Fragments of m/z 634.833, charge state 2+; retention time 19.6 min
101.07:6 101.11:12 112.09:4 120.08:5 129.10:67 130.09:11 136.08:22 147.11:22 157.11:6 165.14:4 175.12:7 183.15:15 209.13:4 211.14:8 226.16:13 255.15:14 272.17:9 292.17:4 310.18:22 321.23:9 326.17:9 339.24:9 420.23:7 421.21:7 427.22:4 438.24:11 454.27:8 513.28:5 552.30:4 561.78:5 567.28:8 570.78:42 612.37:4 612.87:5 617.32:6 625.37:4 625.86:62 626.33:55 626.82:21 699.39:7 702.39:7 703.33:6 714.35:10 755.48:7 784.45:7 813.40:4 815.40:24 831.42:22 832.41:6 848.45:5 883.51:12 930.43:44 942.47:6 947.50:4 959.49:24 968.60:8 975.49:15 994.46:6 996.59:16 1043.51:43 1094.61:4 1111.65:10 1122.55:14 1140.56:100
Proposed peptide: KPLDTFEQYK (confidence 99%)
Modifications: none
Theoretical neutral mass: 1267.6449 Da
Share of listed intensity explained: 66%
From protein: Adenylylsulfate reductase subunit A (SAMN02745219_03058, A0A1M6L506)
Location: 477-486
Observed mass: 1267.651 Da
Order taken from the database: none
Peaks accounted for: 101.07 is imm(Q), 101.11 is a1, 120.08 is imm(F), 129.10 is y1-18, 130.09 is y1-17, 136.08 is imm(Y), 147.11 is y1, 183.15 is internal-PL-28, 209.13 is b2-17, 211.14 is internal-PL, 226.16 is b2, 292.17 is y2-18, 310.18 is y2, 321.23 is b3-18, 326.17 is internal-PLD, 339.24 is b3, 420.23 is y3-18, 421.21 is y3-17, 427.22 is internal-PLDT, 438.24 is y3, 454.27 is b4, 561.78 is b9^2, 567.28 is y4, 570.78 is y9^2, 702.39 is b6, 703.33 is internal-PLDTFE, 714.35 is y5, 815.40 is y6, 831.42 is b7, 930.43 is y7, 942.47 is b8-17, 959.49 is b8, 1043.51 is y8, 1122.55 is b9, 1140.56 is y9

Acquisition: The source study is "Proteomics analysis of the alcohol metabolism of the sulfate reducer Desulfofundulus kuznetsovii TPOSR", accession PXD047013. The analysed material came from Desulfofundulus sp. TPOSR. Experimental condition: strain: TPOSR (DSM 110707); genome: GCF_011393055.1; material: cells; treatment: methanol (20 mM) as electron donor; time: mid-exponential phase. enzyme=trypsin. Measured on Orbitrap Exploris 480 (HCD).